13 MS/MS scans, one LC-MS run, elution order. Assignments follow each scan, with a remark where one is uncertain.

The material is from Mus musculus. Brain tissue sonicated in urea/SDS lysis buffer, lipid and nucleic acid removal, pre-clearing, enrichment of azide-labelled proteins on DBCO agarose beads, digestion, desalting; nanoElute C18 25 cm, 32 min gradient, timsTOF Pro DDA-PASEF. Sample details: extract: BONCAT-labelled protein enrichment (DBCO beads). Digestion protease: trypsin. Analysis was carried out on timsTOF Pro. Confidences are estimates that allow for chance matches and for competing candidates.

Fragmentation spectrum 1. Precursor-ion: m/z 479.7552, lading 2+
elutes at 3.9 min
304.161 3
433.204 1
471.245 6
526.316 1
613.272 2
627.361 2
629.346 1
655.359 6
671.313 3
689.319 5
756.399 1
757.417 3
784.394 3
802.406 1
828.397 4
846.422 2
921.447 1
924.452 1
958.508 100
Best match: IRQQEER (prob. 90%)
Error: -3.5 ppm; Bond coverage: 4 of 6
Peak labels: y(2) +ER 304.161, y(3) +E 433.204, y(5) +QQ 689.319, b(4) 526.316, b(5) +E 655.359, b(6) +E 784.394, y(5)-18 671.313, y(6)-17 828.397, a(5) 627.361, a(6) 756.399, precursor-17(2+) 471.245, precursor 958.508

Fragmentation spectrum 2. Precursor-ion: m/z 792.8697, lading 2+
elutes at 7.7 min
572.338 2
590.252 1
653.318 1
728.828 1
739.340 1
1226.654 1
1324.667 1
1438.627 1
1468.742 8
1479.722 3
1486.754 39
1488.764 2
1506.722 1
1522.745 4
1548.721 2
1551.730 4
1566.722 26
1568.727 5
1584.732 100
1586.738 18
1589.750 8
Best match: EMTLDQKS[+79.9663]PEKAK (prob. 90%)
Error: -1.1 ppm; Bond coverage: 5 of 12; From protein: Microtubule-associated protein 1A (Map1a, Q9QYR6)
Peak labels: y(5) 572.338, y(6) +S[+79.9663] 739.340, y(11) 1324.667, b(5) 590.252, b(12) 1438.627, y(11)-98 1226.654, precursor 1584.732

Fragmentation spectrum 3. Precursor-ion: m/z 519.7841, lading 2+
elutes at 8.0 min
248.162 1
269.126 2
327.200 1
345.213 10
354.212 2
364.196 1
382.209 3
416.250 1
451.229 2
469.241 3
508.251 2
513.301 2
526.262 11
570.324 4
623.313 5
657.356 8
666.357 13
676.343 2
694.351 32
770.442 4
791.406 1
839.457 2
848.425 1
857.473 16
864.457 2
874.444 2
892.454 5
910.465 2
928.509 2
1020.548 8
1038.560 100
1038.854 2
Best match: none found

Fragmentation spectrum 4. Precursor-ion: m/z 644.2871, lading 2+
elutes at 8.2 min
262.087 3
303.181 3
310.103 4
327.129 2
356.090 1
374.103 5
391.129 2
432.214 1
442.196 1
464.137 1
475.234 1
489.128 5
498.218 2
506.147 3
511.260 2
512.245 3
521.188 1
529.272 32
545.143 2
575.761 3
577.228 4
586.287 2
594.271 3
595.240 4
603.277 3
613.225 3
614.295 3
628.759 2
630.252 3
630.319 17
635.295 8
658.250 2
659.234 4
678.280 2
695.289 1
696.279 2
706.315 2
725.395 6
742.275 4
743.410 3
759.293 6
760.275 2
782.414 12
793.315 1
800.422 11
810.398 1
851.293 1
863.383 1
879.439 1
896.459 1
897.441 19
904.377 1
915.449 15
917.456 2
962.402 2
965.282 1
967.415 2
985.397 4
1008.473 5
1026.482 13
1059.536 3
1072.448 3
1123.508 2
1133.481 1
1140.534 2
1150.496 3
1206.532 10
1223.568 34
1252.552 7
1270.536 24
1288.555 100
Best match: M[+15.9949]NED[-18.0106]GLTPEQR (prob. 25%); else M[+15.9949]NEDGLT[-18.0106]PEQR (prob. 25%); else other (prob. 50%)
Positional isomers that this scan does not fully resolve.
Peak labels (top candidate): y(2) +QR 303.181, y(3) +E 432.214, y(4) +P 529.272, y(5) +T 630.319, y(6) +L 743.410, y(7) +G 800.422, y(8) +D[-18.0106] 897.441, y(9) +E 1026.482, y(10) +N 1140.534, b(2) +M[+15.9949]N 262.087, b(3) +E 391.129, b(6) +D[-18.0106]GL 658.250, b(7) +T 759.293, b(9) +PE 985.397, y(4)-18 511.260, y(4)-17 512.245, y(6)-18 725.395, y(7)-18 782.414, y(8)-18 879.439, y(9)-18 1008.473, y(10)-17 1123.508, b(3)-64 327.129, b(3)-17 374.103, b(7)-17 742.275, a(6) 630.252

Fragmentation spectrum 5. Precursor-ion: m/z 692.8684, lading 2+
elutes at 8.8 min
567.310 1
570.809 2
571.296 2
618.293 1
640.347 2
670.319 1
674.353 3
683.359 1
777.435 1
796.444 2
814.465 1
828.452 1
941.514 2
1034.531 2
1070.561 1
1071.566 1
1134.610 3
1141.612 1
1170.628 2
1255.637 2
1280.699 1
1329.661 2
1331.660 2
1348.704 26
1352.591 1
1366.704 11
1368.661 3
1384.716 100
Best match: KDPSQTSPLGTPR picked at isotope +1 (prob. 70%); else other (prob. 30%)
Peak labels: y(8) 828.452, y(11)(2+) +PSQ 570.809, y(12) +D 1255.637, precursor-18(2+) 683.359

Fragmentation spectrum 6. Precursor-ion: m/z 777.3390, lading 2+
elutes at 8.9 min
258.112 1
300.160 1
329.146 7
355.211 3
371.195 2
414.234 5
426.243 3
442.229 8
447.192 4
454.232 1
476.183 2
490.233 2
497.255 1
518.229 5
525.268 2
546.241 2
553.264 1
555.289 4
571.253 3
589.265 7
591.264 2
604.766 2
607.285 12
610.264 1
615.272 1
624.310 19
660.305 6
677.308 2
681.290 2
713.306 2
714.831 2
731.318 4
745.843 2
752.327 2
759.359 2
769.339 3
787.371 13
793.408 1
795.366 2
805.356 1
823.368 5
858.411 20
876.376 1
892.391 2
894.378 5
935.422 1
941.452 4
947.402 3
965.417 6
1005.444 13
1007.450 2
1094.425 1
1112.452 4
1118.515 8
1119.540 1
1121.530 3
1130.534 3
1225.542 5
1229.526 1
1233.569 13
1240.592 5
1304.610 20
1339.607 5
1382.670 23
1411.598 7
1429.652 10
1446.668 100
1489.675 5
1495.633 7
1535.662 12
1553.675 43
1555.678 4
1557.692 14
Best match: no reliable match

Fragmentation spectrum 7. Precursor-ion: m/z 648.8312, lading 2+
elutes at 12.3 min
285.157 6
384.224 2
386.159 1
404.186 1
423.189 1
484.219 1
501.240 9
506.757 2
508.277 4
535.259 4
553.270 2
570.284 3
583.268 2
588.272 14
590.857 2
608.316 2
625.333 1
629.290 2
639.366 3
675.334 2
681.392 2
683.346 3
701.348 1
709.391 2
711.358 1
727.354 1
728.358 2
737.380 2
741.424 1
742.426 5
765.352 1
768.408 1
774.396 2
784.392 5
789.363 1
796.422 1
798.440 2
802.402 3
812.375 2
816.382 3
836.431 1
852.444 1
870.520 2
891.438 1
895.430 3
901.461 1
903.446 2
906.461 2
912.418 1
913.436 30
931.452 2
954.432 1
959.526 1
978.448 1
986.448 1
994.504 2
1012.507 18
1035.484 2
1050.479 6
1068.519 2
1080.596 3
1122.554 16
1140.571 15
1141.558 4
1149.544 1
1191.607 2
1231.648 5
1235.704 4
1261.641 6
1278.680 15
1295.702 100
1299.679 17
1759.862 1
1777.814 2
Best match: GVQVET[-18.0106]ISPGDGR (prob. 60%); else GVQVE[-18.0106]TISPGDGR (prob. 25%)
Positional isomers that this scan does not fully resolve.
From protein: Peptidyl-prolyl cis-trans isomerase FKBP1A (Fkbp1a, P26883)
Peak labels (top candidate): y(4) 404.186, y(5) +P 501.240, y(6) +S 588.272, y(7) +I 701.348, y(8) +T[-18.0106] 784.392, y(9) +E 913.436, y(10) +V 1012.507, y(10)(2+) 506.757, y(11) +Q 1140.571, b(3) +GVQ 285.157, b(4) +V 384.224, b(7) +ET[-18.0106]I 709.391, b(8) +S 796.422, b(12) 1122.554, y(5)-17 484.219, y(7)-18 683.346, y(9)-18 895.430, y(10)-18 994.504, a(7) 681.392

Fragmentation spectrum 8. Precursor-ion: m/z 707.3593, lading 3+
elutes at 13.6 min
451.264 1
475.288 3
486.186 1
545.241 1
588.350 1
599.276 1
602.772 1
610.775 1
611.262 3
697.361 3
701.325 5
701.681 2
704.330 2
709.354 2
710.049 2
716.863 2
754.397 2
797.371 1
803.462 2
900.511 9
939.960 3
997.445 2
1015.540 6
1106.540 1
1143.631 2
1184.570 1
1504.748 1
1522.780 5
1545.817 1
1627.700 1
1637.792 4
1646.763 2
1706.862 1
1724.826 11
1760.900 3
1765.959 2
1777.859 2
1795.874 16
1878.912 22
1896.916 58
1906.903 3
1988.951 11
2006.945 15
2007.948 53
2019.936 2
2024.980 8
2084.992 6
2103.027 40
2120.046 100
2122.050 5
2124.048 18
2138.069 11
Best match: unassigned

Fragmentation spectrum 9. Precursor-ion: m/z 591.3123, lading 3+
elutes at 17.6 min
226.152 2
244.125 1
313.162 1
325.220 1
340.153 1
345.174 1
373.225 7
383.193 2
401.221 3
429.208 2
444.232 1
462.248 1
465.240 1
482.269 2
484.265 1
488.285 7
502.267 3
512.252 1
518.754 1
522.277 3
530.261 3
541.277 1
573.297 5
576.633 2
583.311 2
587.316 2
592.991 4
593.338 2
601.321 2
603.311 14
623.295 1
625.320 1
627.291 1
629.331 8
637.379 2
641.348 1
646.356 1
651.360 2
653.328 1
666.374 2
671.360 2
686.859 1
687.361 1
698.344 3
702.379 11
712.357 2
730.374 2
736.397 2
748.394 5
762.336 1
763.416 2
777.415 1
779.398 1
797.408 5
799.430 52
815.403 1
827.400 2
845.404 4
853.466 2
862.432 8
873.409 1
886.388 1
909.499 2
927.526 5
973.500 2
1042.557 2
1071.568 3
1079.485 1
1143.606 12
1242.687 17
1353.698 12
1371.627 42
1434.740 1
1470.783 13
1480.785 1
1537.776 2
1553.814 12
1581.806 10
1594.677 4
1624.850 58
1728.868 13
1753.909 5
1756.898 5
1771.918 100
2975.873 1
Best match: FAT[-18.0106]VEVTDKPVDEALR (prob. 75%); else FATVE[-18.0106]VTDKPVDEALR (prob. 15%)
Positional isomers that this scan does not fully resolve.
From protein: Heme-binding protein 1 (Hebp1, Q9R257)
Peak labels (top candidate): y(4) 488.285, y(5) +D 603.311, y(6) +V 702.379, y(7) +P 799.430, y(8) +K 927.526, y(9) +D 1042.557, y(10) +T 1143.606, y(11) +V 1242.687, y(13) +VE 1470.783, y(14) +T[-18.0106] 1553.814, y(14)(2+) 777.415, y(15) +A 1624.850, b(4) 401.221, b(5) +E 530.261, b(6) +V 629.331, b(7) +T 730.374, b(8) +D 845.404, b(9) +K 973.500, y(12)-18 1353.698, b(5)-18 512.252, b(8)-18 827.400, b(13)-18(2+) 698.344, a(4) 373.225, a(5) 502.267, precursor 1771.918, AT[-18.0106]VE internal 383.193, PVDEAL internal 625.320

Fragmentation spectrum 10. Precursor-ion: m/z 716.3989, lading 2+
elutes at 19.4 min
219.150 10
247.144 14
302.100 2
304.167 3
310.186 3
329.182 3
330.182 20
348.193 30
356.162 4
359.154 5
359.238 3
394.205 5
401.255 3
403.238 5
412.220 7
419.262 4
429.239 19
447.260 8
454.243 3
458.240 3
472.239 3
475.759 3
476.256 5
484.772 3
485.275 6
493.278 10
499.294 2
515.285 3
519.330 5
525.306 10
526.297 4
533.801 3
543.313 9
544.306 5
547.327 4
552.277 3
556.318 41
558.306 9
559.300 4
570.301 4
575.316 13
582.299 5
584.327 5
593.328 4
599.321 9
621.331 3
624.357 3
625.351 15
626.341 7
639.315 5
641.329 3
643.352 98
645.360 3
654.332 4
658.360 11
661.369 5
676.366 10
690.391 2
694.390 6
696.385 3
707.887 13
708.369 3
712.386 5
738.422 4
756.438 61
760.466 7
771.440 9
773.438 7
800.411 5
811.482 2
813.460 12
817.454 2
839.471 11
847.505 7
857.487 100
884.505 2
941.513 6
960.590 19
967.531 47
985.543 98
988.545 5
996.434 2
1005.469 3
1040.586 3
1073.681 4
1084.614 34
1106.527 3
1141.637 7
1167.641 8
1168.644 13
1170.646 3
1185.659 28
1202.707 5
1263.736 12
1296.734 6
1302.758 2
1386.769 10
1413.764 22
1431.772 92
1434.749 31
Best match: FVTVQTISGT[-18.0106]GALR (prob. 85%); else other (prob. 15%)
Error: -3.4 ppm; Bond coverage: 9 of 13; From protein: Aspartate aminotransferase, mitochondrial (Got2, P05202)
Peak labels: y(3) +ALR 359.238, y(5) +T[-18.0106]G 499.294, y(6) +G 556.318, y(7) +S 643.352, y(8) +I 756.438, y(9) +T 857.487, y(9)(2+) 429.239, y(10) +Q 985.543, y(10)(2+) 493.278, y(11) +V 1084.614, y(12) +T 1185.659, y(12)(2+) 593.328, b(2) +FV 247.144, b(3) +T 348.193, b(4) +V 447.260, b(5) +Q 575.316, b(6) +T 676.366, y(7)-18 625.351, y(8)-18 738.422, y(9)-18 839.471, y(10)-18 967.531, y(11)-18(2+) 533.801, y(12)-18 1167.641, y(12)-17 1168.644, y(12)-18(2+) 584.327, b(3)-18 330.182, b(6)-18 658.360, b(7)-18 771.440, a(2) 219.150, a(4) 419.262, a(5) 547.327, precursor-17(2+) 707.887, TVQ internal 329.182

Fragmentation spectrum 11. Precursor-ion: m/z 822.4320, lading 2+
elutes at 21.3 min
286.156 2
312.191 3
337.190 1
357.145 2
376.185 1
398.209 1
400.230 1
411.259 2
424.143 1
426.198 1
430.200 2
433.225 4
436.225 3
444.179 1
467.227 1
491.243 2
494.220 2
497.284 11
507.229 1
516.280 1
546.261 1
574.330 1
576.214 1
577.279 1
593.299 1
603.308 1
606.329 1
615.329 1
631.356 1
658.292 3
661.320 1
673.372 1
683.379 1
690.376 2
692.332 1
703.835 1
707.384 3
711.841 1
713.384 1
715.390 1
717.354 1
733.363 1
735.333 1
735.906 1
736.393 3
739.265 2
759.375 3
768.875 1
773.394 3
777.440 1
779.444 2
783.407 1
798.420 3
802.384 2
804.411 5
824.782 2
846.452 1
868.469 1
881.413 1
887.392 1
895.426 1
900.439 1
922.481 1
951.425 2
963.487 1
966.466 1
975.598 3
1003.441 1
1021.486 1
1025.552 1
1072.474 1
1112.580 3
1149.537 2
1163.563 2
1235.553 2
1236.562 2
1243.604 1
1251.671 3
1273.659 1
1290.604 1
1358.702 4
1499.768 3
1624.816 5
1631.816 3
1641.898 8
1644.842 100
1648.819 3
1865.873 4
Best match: VWFVSNIDGTH[+57.0215]IAK (prob. 35%); else other (prob. 65%)
Peak labels: y(6) 683.379, y(7) +D 798.420, y(9) +NI 1025.552, y(10) +S 1112.580, y(11)(2+) +V 606.329, y(12) +F 1358.702, b(2) +VW 286.156, b(3) +F 433.225, b(6) +VSN 733.363, b(7) +I 846.452

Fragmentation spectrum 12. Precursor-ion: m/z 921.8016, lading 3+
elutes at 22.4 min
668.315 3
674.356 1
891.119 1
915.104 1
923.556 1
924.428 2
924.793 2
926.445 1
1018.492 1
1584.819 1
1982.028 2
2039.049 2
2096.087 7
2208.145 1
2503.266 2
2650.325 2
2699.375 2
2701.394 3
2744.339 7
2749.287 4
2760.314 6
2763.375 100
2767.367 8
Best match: IMM[+31.9898]FIGGPATQGPGM[+15.9949]VVGDELKTPIR (prob. 15%); else IM[+31.9898]MFIGGPATQGP[+15.9949]GMVVGDELKTPIR (prob. 15%); else IM[+31.9898]MFIGGPATQGPGM[+15.9949]VVGDELKTPIR (prob. 10%); else other (prob. 60%)
Positional isomers that this scan does not fully resolve.
Peak labels (top candidate): y(15) 1584.819, y(19) 1982.028, y(20) +G 2039.049, y(21) +G 2096.087, y(25) 2650.325, b(5) 668.315, precursor 2763.375

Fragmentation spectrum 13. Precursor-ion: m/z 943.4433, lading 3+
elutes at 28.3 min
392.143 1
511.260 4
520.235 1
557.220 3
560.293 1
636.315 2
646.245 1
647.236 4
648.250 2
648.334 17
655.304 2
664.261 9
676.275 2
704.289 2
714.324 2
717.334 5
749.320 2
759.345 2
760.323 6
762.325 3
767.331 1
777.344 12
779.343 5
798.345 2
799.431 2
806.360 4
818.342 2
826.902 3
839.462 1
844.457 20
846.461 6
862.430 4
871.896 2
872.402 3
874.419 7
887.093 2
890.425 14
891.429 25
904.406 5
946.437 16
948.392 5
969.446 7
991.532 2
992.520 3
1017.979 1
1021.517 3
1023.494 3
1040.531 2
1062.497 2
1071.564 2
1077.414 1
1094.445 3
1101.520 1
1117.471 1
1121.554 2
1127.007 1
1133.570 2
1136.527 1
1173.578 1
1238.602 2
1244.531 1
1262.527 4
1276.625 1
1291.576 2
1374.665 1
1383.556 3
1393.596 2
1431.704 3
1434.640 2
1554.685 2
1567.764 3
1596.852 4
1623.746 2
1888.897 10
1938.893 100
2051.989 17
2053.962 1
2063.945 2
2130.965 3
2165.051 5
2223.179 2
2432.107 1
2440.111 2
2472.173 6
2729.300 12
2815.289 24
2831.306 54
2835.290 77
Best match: SSEM[+15.9949]NVLIPTEGGDFNEFPVPEQFK picked at isotope +1 (prob. 40%); else SSEM[+15.9949]NVLIPTEGGDFN[+0.9840]EFPVPEQFK (prob. 30%); else other (prob. 30%)
Deamidation and a 13C precursor both add about 1 Da.
Peak labels (top candidate): y(5) 648.334, y(7) +PV 844.457, y(8) +F 991.532, y(17)(2+) 969.446, b(6) 664.261, b(7) +L 777.344, b(8) +I 890.425, b(6)-18 646.245, b(6)-17 647.236, b(7)-17 760.323, a(8) 862.430, b(8) M+1 891.429